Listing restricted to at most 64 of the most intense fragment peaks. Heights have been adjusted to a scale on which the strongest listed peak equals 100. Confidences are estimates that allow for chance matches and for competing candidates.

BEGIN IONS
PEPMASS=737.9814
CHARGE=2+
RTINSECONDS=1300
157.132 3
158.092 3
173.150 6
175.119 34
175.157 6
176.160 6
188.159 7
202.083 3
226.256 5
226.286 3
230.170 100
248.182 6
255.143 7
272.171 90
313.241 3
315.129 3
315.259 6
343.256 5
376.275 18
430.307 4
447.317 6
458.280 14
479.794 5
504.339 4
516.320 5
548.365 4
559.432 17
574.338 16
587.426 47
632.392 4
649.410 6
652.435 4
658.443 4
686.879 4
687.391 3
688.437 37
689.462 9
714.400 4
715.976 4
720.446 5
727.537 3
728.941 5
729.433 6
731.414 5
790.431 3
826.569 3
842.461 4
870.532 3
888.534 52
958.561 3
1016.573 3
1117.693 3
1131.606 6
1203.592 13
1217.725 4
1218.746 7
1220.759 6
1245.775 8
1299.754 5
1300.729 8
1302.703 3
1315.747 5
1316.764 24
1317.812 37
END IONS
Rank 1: (+229.16)-K(+229.16)PAATTAK(+229.16)
Probability correct: 0.99
Other contenders: none in contention
Mods: a TMT 6/10/11-plex tag on the N-terminus, a TMT 6/10/11-plex tag on K1 and a TMT 6/10/11-plex tag on K8 | Elemental formula: C58[13C]12H122N13[15N]3O17 | Monoisotopic mass: 1473.9487 Da | Matched intensity: 36% | Backbone bonds with an ion: 6 of 7 | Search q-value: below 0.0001 | From protein: ATPase family AAA domain-containing protein 2 (ATAD2, Q6PL18) | Observed mass: 1473.948 Da | Order not fixed by the main ion series: P2-A3
Peak labels:
* 230.170 = cleaved tag
* 376.275 = y1
* 447.317 = y2
* 548.365 = y3
* 559.432 = a1
* 587.426 = b1
* 632.392 = y4-NH3
* 649.410 = y4
* 720.446 = y5
* 727.537 = a3
* 826.569 = b4
* 870.532 = y7-H2O
* 888.534 = y7

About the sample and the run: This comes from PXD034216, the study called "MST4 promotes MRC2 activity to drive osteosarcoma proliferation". Taxon: Homo sapiens. Sample conditions: strain: SaOS-2; material: osteosarcoma cells; tmt mix: MST4 overexpression and empty vector control, three replicates each. Digest: trypsin. Instrument: Orbitrap Fusion, HCD.